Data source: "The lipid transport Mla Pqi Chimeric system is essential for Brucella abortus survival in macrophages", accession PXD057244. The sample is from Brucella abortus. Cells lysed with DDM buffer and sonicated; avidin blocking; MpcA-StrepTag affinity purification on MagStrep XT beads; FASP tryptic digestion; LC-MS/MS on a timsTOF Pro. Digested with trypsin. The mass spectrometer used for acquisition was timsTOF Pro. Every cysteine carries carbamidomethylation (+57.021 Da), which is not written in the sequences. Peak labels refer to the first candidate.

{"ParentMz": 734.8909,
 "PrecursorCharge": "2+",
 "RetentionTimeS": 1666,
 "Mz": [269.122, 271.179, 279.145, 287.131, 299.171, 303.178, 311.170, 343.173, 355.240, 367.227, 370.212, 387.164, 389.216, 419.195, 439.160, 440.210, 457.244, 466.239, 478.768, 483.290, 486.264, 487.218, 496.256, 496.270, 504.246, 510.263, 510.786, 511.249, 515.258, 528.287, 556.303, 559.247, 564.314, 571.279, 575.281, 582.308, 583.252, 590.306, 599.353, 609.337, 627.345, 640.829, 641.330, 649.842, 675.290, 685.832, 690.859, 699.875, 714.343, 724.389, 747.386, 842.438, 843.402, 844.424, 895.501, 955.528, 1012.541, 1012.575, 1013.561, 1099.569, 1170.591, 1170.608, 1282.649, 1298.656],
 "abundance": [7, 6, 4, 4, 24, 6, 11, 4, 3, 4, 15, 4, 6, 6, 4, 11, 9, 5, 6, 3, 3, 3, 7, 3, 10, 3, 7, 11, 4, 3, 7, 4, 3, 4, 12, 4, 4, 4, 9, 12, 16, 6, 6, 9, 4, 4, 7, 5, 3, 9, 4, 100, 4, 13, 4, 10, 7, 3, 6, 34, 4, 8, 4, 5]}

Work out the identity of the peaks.
a3 (271.179), b3 (299.171), b4 (370.212), y3 (389.216), b5-NH3 (440.210), b5 (457.244), y4-NH3 (487.218), b6-H2O (496.256), y4 (504.246), y5 (575.281), a7 (599.353), b7-H2O (609.337), b7 (627.345), y13-H2O(2+) (640.829), y13-NH3(2+) (641.330), y13(2+) (649.842), y14-NH3(2+) (690.859), b8 (724.389), y8 (842.438), y9 (955.528), y10 (1012.541), y11 (1099.569), y12 (1170.608), y13 (1298.656)

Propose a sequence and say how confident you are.
AVQASGLPGLADNQK
Match confidence: confident, 99%

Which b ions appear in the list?
b3, b4, b5, b7 and b8.